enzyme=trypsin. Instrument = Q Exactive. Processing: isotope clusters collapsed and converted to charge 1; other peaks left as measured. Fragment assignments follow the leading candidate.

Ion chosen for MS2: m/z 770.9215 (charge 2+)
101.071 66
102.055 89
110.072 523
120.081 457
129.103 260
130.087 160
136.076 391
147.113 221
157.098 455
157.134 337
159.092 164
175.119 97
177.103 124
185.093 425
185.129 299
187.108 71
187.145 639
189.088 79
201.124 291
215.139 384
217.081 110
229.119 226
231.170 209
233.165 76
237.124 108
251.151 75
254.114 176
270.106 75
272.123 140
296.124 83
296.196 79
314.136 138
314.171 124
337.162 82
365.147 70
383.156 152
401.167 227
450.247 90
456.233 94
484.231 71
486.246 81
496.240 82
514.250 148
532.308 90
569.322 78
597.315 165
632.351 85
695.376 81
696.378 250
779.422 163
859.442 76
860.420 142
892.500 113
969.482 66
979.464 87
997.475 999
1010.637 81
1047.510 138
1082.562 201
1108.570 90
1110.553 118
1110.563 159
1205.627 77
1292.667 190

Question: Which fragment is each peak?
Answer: imm Q = 101.071, imm E = 102.055, imm H = 110.072, imm F = 120.081, a2 = 157.098, b2 = 185.093, y2 = 231.170, b3-H2O = 254.114, b3 = 272.123, PSE-H2O internal = 296.124, PSE internal = 314.136, AQH internal = 337.162, b4-H2O = 383.156, b4 = 401.167, AQHI internal = 450.247, FAQH internal = 484.231, b5-H2O = 496.240, b5 = 514.250, b8 = 860.420, a9 = 969.482, b9-H2O = 979.464, b9 = 997.475, a10 = 1082.562, b10 = 1110.563, b12-H2O = 1292.667

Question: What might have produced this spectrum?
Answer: SPSELFAQHIVTIV [0.99]